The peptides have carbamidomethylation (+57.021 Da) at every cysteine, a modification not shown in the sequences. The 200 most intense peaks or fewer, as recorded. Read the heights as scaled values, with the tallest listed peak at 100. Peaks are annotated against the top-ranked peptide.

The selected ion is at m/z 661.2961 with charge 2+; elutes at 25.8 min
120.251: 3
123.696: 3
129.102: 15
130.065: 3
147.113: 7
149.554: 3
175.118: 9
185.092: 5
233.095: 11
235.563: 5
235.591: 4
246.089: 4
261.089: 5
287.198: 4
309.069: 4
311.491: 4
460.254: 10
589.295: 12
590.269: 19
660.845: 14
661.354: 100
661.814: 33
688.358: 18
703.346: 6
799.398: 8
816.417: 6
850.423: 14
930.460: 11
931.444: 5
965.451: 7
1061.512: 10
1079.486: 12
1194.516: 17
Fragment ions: 147.113 -> y1, 460.254 -> y4, 589.295 -> y5, 688.358 -> y6, 816.417 -> y7, 930.460 -> y8, 1061.512 -> y9, 261.089 -> b2, 129.102 -> y1-H2O, 799.398 -> y7-NH3, 233.095 -> a2, 246.089 -> int(MN)
Peptide call: EMMNQVEGQQK
Certainty: very high, 99%
Competing matches: none found
Elemental formula: C52H88N16O20S2; Calculated monoisotopic mass: 1320.5802 Da; Mass error: -1.9 ppm; Matched intensity: 30%; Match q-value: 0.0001; Observed mass: 1320.578 Da; Order taken from the database: E1-M2, G8-Q10

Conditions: The analysed material came from Homo sapiens. Experimental condition: material: retinal pigment epithelium, organelle-enriched fraction; clinical group: no AMD (Minnesota Grading System stage 1). Enzyme used for proteolysis: trypsin. MS instrument: Orbitrap Fusion Lumos.